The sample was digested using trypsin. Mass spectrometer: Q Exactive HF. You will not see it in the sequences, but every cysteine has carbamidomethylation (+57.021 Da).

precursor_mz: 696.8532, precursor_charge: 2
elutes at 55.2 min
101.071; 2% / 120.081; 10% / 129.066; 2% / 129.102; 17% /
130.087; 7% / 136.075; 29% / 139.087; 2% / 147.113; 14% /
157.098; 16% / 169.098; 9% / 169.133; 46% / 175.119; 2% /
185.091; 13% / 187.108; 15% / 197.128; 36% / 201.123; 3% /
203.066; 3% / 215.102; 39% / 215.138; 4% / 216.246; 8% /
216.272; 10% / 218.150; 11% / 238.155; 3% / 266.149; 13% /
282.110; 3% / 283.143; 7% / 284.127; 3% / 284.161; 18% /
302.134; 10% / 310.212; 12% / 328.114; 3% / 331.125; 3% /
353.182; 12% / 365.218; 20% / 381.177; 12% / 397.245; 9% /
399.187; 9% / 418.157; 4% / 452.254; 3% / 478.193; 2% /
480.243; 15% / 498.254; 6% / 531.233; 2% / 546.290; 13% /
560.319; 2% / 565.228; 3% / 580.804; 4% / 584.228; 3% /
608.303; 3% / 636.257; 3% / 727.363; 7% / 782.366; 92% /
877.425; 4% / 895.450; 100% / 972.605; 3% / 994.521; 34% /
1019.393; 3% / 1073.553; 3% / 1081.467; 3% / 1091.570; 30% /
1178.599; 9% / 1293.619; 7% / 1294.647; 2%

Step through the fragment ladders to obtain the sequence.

The precursor ion at m/z 696.8532 carries charge 2+, so its neutral mass is 1391.692 Da.

The y series is read from the C-terminus and starts from water plus a proton (19.018):
y1 147.113: +128.095 = K
y2 218.150: +71.037 = A
y3 365.218: +147.068 = F
y4 480.243: +115.025 = D
y5 608.303: +128.060 = Q
y7 782.366: +174.063 = possibly S + S
y8 895.450: +113.084 = L/I
y9 994.521: +99.071 = V
y10 1091.570: +97.049 = P
y11 1178.599: +87.029 = S
y12 1293.619: +115.020 = D
MH+ - last y ion: 99.08 = V

The b series is read from the N-terminus and starts from a proton (1.007):
b2 215.102: +214.095 = a gap that fits D + V (order open)
b3 302.134: +87.032 = S
b4 399.187: +97.053 = P
b5 498.254: +99.067 = V

Partial sequence: VDSPVL[174.063]QDFAK. Any L could be I.

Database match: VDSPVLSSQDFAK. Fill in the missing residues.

174.063 Da is SS, whose residues add up to 174.064.
Whole peptide: calculated 1391.693 Da, measured 1391.692.

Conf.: secure, 99%
Matched peaks:
  101.071 immonium Q
  120.081 immonium F
  129.102 y1-H2O
  130.087 y1-NH3
  147.113 y1
  157.098 internal-SP-CO
  169.133 internal-PV-CO
  185.091 internal-SP
  187.108 a2
  197.128 internal-PV
  201.123 y2-NH3
  203.066 internal-DS
  215.102 b2
  218.150 y2
  266.149 internal-SPV-H2O
  284.127 b3-H2O
  284.161 internal-SPV
  302.134 b3
  310.212 internal-PVL
  331.125 internal-SQD
  365.218 y3
  381.177 b4-H2O
  397.245 internal-SPVL
  399.187 b4
  418.157 internal-SSQD
  478.193 internal-SQDF
  480.243 y4
  498.254 b5
  546.290 y10++
  580.804 y11-H2O++
  608.303 y5
  782.366 y7
  895.450 y8
  994.521 y9
  1073.553 y10-H2O
  1091.570 y10
  1178.599 y11
  1293.619 y12